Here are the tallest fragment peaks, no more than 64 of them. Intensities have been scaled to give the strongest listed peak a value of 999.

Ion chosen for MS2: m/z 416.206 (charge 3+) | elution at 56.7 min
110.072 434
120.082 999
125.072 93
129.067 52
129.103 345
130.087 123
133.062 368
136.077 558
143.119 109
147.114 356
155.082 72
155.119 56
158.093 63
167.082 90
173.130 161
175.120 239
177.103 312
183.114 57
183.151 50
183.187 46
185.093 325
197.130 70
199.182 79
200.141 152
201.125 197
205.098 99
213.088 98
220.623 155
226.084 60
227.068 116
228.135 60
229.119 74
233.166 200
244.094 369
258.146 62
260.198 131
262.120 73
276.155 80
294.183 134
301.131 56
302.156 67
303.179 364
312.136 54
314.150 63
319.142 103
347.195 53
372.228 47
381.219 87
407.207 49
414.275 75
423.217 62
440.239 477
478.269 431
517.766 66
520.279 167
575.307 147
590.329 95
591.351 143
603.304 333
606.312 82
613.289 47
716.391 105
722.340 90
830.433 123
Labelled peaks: 110.072: H immonium, 120.082: F immonium, 129.067: int. GA, 136.077: Y immonium, 155.082: int. PG, 158.093: y1-NH3, 175.120: y1, 177.103: int. GF-CO, 185.093: a2, 200.141: int. NL-CO, 205.098: int. GF, 213.088: b2, 220.623: y4(2+), 228.135: int. NL, 262.120: int. FN, 301.131: int. YH, 302.156: y5(2+), 303.179: y3, 319.142: int. GFN, 407.207: y7-NH3(2+), 423.217: y4-NH3, 440.239: y4, 517.766: y9(2+), 603.304: y5, 716.391: y6, 830.433: y7
Peptide: DPGFNLYHGAR
Conf.: 99%
PTMs: none
Monoisotopic mass: 1245.5891 Da
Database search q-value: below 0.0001
Organism: Candida albicans
Neutral mass: 1245.596 Da

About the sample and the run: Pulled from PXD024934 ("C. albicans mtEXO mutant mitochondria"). Material from Candida albicans was analysed. Sample conditions: material: isolated mitochondria; extract: FASP trypsin digest. The peptides result from digestion with trypsin. Note that the data were acquired on LTQ Orbitrap Elite with HCD fragmentation.